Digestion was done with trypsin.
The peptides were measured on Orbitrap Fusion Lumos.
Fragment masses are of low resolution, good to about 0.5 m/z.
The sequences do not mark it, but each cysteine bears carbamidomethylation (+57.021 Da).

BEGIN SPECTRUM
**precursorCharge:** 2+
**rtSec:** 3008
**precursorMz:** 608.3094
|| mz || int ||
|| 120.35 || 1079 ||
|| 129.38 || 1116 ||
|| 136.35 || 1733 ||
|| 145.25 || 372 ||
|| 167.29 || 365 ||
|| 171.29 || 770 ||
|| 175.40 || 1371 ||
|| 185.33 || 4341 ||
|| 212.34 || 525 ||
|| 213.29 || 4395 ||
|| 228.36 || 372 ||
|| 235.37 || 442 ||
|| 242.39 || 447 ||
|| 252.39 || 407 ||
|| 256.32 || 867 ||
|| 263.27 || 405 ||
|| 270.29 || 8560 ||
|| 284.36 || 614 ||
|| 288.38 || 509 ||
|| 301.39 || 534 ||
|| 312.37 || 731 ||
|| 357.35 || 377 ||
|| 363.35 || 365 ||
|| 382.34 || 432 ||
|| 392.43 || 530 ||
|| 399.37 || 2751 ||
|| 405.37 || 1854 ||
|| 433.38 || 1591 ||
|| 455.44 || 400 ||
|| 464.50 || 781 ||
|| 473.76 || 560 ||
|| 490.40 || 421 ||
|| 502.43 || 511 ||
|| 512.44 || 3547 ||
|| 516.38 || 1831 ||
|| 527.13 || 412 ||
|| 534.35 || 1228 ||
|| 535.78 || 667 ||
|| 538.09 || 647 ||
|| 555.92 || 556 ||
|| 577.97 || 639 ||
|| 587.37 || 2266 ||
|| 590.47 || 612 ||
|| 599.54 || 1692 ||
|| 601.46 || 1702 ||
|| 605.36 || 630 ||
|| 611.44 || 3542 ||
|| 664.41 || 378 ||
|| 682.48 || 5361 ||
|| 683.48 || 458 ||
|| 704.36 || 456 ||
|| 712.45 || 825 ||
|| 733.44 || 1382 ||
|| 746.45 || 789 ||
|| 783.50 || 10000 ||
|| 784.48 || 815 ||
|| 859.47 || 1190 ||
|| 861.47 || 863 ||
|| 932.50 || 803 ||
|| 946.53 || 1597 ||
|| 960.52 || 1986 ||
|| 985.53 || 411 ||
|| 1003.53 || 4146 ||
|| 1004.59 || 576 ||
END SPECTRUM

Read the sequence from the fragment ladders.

The precursor, m/z 608.3094 with charge state 2+, has neutral mass 1214.604 Da.

y series, read from the C-terminus, beginning at water plus a proton (19.018):
y1 175.40: +156.38 = R
y2 312.37: +136.97 = H
y3 399.37: +87.00 = S
y4 512.44: +113.07 = L/I
y5 611.44: +99.00 = V
y6 682.48: +71.04 = A
y7 783.50: +101.02 = T
y8 946.53: +163.03 = Y
y9 1003.53: +57.00 = G
Subtract the last y ion from the whole peptide (MH+): 212.08 = a mass that would fit D + P, or L/I + V

b series, reading in from the N-terminus, initial value a proton (1.007):
b2 213.29: +212.28 = a mass that would fit D + P, or L/I + V
b3 270.29: +57.00 = G
b4 433.38: +163.09 = Y
b5 534.35: +100.97 = T
b6 605.36: +71.01 = A
b7 704.36: +99.00 = V

Partial sequence: <212.28>GYTAVLSHR. Mass does not tell L from I, so L stands for either.

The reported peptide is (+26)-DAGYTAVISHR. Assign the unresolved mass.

The gap of 212.28 is (+26)-DA, calculated 212.080.
Calculated mass 1214.604 Da; observed 1214.604 Da.

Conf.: 90%
Assigned peaks: 136.35: imm. Y | 175.40: y1 | 185.33: a2 | 213.29: b2 | 242.39: a3 | 252.39: b3-H2O | 270.29: b3 | 312.37: y2 | 382.34: y3-NH3 | 392.43: y7^2+ | 399.37: y3 | 405.37: a4 | 433.38: b4 | 502.43: y9^2+ | 512.44: y4 | 516.38: b5-H2O | 534.35: b5 | 538.09: y10^2+ | 587.37: b6-H2O | 599.54: parent-H2O^2+ | 605.36: b6 | 611.44: y5 | 664.41: y6-H2O | 682.48: y6 | 683.48: y6 isotope | 704.36: b7 | 783.50: y7 | 784.48: y7 isotope | 946.53: y8 | 985.53: y9-H2O | 1003.53: y9 | 1004.59: y9 isotope